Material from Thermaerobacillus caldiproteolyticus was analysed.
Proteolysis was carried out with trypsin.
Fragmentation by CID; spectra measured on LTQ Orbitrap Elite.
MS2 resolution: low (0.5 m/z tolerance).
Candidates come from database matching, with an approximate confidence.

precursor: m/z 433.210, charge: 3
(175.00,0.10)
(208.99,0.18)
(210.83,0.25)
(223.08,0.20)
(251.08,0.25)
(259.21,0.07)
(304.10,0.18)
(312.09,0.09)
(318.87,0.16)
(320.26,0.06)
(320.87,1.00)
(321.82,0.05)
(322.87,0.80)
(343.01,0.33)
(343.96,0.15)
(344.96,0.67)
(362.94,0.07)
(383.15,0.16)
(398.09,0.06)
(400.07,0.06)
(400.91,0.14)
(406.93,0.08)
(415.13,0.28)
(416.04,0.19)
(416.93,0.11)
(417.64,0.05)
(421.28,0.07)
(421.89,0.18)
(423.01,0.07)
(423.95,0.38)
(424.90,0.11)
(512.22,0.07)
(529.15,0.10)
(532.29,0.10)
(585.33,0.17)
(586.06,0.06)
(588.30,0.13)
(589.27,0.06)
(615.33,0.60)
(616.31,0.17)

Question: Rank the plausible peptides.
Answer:
#1 KLEDGNEEAHR	confident

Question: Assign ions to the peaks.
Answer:
* 175.00 = y1+
* 312.09 = y2+
* 383.15 = y3+
* 512.22 = y4+
* 406.93 = y7++
* 529.15 = y9++
* 585.33 = y10++
* 320.26 = b6-H2O++
* 343.01 = a3+